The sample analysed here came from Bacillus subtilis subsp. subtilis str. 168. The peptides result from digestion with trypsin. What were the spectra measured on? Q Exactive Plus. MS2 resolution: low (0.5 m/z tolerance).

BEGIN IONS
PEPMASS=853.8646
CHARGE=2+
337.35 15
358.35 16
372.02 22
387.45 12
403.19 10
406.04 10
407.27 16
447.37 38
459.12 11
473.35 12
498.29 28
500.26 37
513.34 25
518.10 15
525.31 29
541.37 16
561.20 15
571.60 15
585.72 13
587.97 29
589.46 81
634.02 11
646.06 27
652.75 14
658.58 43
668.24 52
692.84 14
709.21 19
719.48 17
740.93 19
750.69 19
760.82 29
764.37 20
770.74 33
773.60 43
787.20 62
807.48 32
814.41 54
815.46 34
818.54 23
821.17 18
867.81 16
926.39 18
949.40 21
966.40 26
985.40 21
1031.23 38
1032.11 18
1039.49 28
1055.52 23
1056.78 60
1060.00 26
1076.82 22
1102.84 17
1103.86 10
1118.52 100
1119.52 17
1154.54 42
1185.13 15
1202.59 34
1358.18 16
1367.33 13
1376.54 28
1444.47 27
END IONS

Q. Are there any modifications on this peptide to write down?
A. Yes, this peptide carries oxidation on M3.

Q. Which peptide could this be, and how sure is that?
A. LAM(ox)DAASSEFYNKED
Match confidence: 99%

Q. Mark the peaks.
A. 668.24 is y_5, 1031.23 is y_8, 1118.52 is y_9, 447.37 is b_4, 518.10 is b_5, 589.46 is b_6, 1039.49 is b_10, 1202.59 is b_11, 926.39 is y_7-H2O, 500.26 is b_5-H2O, 561.20 is a_6, 1032.11 is y_8 M+1, 1119.52 is y_9 M+1